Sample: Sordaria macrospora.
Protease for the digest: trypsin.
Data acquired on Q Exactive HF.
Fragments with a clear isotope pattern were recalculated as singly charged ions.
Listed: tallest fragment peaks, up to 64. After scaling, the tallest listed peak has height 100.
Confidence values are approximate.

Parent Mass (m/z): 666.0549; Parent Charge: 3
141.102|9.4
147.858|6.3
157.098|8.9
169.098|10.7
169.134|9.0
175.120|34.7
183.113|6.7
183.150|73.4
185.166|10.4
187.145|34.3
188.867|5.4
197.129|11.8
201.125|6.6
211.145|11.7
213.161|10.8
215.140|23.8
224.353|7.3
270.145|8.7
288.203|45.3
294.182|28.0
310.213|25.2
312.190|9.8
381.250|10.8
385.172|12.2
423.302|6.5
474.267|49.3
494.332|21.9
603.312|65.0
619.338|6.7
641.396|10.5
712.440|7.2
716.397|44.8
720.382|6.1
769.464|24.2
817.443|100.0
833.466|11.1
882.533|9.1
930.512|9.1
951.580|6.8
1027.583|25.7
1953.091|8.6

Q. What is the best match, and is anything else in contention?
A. APVLIFAGISPITIEGELR
Confidence in the match: 99%

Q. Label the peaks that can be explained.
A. 175.120 is y1 | 288.203 is y2 | 474.267 is y4 | 603.312 is y5 | 716.397 is y6 | 817.443 is y7 | 1027.583 is y9 | 169.098 is b2 | 381.250 is b4 | 494.332 is b5 | 641.396 is b6 | 712.440 is b7 | 769.464 is b8 | 882.533 is b9 | 951.580 is b10-H2O | 141.102 is a2 | 169.134 is internal-PV-CO | 183.113 is internal-IS-H2O | 183.150 is internal-PI-CO | 185.166 is internal-VL-CO | 187.145 is internal-IT-CO | 197.129 is internal-PV | 201.125 is internal-IS | 211.145 is internal-PI | 213.161 is internal-VL | 215.140 is internal-IT | 294.182 is internal-PIT-H2O | 310.213 is internal-PVL | 312.190 is internal-PIT

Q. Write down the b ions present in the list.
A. b2, b4, b5, b6, b7, b8 and b9.

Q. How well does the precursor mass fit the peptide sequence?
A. Computed m/z 666.0541, giving +1.2 ppm error.

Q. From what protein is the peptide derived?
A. Pyruvate decarboxylase (SMACR_04539, A0A8S8ZR47), residues 118 to 136.

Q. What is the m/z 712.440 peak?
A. The peak at m/z 712.440 is assigned to b7, which represents the first 7 residues (APVLIFA), charge 1+.